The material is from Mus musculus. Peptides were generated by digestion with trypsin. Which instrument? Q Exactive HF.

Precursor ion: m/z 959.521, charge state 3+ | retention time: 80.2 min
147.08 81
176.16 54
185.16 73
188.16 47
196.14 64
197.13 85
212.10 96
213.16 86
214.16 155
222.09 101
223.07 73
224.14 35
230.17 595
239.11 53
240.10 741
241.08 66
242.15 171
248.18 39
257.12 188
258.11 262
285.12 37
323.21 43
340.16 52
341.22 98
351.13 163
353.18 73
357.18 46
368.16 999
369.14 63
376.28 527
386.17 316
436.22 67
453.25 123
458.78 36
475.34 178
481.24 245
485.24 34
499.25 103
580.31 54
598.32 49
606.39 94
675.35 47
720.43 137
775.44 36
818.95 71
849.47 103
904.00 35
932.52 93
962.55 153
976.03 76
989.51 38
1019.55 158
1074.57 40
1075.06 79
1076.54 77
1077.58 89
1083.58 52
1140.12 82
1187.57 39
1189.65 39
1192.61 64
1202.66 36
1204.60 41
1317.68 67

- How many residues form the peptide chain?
  22 residues long.

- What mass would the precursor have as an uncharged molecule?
  2875.541 Da, where the mass equals 3 times (m/z − 1.00728).

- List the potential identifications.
  EQQIVIQSSGGLSK(+229.16)DDIENMVK(+229.16) [very high]

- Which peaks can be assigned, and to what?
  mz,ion
185.16,internal-IV-28
213.16,internal-IV
214.16,internal-QI-28
230.17,whole tag
240.10,b2-18
241.08,b2-17
242.15,internal-QI
257.12,internal-QQ
258.11,b2
341.22,internal-QIV
357.18,internal-IEN
368.16,b3-18
369.14,b3-17
376.28,y1
386.17,b3
475.34,y2
481.24,b4-18
499.25,b4
580.31,b5-18
598.32,b5
606.39,y3
675.35,internal-SK(+229.16)DD
720.43,y4
775.44,y9^2+
818.95,y10^2+
849.47,y5
904.00,y12^2+
932.52,y13^2+
962.55,y6
976.03,y14^2+
1019.55,y15^2+
1074.57,y16-18^2+
1075.06,y16-17^2+
1077.58,y7
1083.58,y16^2+
1140.12,y17^2+
1189.65,y18^2+
1192.61,y8

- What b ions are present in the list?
  b2, b3, b4 and b5.

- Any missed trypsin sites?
  1 missed, following K14.